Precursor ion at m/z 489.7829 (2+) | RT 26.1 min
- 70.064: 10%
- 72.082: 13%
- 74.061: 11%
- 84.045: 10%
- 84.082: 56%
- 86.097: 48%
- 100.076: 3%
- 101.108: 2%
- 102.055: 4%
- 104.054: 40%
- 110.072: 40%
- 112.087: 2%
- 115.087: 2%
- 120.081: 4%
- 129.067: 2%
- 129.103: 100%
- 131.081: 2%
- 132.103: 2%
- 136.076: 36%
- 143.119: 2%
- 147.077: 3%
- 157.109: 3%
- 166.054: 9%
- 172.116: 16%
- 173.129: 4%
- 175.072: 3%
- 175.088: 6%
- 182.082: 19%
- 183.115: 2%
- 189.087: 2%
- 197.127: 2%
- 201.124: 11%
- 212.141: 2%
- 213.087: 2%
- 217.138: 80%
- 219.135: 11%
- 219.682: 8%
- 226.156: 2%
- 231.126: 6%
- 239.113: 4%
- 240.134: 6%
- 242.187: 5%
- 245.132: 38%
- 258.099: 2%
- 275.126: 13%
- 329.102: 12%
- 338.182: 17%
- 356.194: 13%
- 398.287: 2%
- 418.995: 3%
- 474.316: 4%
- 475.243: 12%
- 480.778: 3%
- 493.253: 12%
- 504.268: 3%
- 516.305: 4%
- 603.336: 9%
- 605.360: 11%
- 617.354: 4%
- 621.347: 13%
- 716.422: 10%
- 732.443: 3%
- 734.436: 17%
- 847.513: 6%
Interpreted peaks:
219.135  y2 +TV
356.194  y3 +H
493.253  y4 +H
621.347  y5 +K
734.436  y6 +I
847.513  y7 +L
245.132  b2 +ML
100.076  y1-H2O
201.124  y2-H2O
338.182  y3-H2O
475.243  y4-H2O
603.336  y5-H2O
716.422  y6-H2O
605.360  b5-H2O
217.138  a2
480.778  precursor-H2O++
239.113  internal HT
242.187  internal IK
275.126  internal HH
504.268  internal KHHT
516.305  internal IKHH
72.082  imm. V
74.061  imm. T
84.082  imm. K-NH3
86.097  imm. L/I
101.108  imm. K
104.054  imm. M
110.072  imm. H
Rank 1: MLIKHHTV, near certain, 99%
Mods: none; Elemental formula: C44H75N13O10S; Matched intensity: 63%; Bonds covered: 6 of 7; Species: Homo sapiens

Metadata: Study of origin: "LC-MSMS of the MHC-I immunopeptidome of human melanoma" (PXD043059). Sample species: Homo sapiens. The sample: extract: MHC class I immunoprecipitated peptides. Digestion enzyme: none used. Instrument: orbitrap.